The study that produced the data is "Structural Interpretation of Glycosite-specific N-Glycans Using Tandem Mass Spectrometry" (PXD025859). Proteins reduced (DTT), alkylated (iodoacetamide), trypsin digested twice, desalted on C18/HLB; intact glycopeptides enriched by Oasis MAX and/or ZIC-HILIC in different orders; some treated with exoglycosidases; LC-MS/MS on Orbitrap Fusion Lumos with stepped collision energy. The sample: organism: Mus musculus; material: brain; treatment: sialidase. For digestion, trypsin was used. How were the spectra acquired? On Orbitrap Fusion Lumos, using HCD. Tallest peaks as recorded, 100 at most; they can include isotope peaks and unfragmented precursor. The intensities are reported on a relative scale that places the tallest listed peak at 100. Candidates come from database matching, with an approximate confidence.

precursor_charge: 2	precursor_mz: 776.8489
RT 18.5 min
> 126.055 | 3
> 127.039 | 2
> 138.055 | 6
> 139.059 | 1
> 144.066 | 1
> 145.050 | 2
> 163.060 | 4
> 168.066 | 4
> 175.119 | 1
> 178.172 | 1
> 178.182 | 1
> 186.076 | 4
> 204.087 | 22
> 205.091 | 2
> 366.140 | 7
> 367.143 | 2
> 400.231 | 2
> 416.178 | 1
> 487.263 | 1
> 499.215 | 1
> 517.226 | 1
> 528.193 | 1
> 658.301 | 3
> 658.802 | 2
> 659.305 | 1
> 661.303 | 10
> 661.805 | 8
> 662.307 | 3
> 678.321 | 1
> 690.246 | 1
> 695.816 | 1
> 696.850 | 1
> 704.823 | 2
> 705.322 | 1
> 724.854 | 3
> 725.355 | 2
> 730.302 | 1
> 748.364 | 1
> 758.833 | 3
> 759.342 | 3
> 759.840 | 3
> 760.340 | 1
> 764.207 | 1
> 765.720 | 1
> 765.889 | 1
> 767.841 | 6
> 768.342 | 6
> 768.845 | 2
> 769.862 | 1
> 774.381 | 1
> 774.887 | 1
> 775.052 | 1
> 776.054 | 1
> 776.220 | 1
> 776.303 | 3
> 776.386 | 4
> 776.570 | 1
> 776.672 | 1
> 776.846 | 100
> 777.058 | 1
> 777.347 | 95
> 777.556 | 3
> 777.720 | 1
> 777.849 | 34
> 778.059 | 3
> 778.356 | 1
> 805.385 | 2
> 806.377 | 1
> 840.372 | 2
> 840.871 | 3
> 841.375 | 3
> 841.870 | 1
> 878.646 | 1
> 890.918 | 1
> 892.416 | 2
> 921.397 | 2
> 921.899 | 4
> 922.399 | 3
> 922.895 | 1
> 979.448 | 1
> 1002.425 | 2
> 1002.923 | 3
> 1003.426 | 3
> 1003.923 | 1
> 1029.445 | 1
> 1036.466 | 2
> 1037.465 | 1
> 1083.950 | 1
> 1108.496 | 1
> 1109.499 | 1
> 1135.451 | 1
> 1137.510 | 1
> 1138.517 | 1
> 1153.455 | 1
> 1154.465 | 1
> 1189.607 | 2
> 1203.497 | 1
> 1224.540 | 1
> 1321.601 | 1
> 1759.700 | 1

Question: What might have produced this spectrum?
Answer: SGSPSTGSSGSSSSPGAR (99%)

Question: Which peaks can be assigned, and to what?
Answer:
175.119,y1
400.231,y4
416.178,b5
487.263,y5
499.215,b6-H2O
517.226,b6
661.303,y15(2+)
661.805,y15(2+) 13C
662.307,y15(2+) 13C2
695.816,y16-H2O(2+)
704.823,y16(2+)
705.322,y16(2+) 13C
730.302,b9-H2O
748.364,y8
767.841,precursor-H2O(2+)
768.342,precursor-H2O(2+) 13C
768.845,precursor-H2O(2+) 13C2
776.846,precursor(2+)
777.347,precursor(2+) 13C
777.849,precursor(2+) 13C2
778.356,precursor(2+) 13C3
805.385,y9
892.416,y10
979.448,y11
1036.466,y12
1037.465,y12 13C
1135.451,b14-H2O
1137.510,y13
1138.517,y13 13C
1153.455,b14
1154.465,b14 13C
1224.540,y14
1321.601,y15

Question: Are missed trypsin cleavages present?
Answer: Count: 0.

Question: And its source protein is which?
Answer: Aspartyl/asparaginyl beta-hydroxylase (Asph, Q8BSY0, Mus musculus), residues 25 to 42.

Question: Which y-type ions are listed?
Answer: y1, y4, y5, y8, y9, y10, y11, y12, y13, y14, y15 and y16.